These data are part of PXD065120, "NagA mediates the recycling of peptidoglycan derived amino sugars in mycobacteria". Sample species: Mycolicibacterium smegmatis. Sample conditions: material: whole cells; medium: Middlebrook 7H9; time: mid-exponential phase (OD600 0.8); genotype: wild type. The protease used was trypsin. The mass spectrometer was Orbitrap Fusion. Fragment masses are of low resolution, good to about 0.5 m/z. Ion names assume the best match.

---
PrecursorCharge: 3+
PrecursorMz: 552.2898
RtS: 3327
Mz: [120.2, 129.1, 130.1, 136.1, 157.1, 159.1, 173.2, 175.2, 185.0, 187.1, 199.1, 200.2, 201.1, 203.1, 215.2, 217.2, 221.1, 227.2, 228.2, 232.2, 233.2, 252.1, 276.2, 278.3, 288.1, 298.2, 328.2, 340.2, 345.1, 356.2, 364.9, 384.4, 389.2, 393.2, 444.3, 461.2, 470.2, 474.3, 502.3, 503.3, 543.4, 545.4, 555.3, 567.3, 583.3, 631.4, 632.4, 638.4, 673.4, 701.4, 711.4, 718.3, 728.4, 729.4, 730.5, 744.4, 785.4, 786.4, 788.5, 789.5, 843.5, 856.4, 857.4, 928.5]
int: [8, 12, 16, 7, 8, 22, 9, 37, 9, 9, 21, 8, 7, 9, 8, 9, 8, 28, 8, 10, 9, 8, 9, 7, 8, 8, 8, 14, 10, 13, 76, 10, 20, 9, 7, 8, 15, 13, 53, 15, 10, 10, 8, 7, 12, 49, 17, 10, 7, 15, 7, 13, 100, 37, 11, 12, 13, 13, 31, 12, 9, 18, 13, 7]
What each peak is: 175.2 y1; 276.2 y2; 389.2 y3; 502.3 y4; 631.4 y5; 728.4 y6; 364.9 y6(2+); 356.2 b3; 470.2 b4; 583.3 b5; 785.4 b7; 393.2 b7(2+); 856.4 b8; 157.1 y1-H2O; 711.4 y6-NH3; 384.4 b7-H2O(2+); 328.2 a3; 555.3 a5; 503.3 y4 M+1; 632.4 y5 M+1; 729.4 y6 M+1; 857.4 b8 M+1
Putative IDs:
1. FAHNISDAAPELLTR (0.99)
Monoisotopic mass: 1653.8475 Da
Explained intensity: 54%
Bonds covered: 11 of 14
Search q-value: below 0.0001
From protein: Cytoplasmic peptidase PepQ (pepQ, I7FL25)
Residues: 356-370
Residues whose order the peaks leave open: F1-H3, S6-D7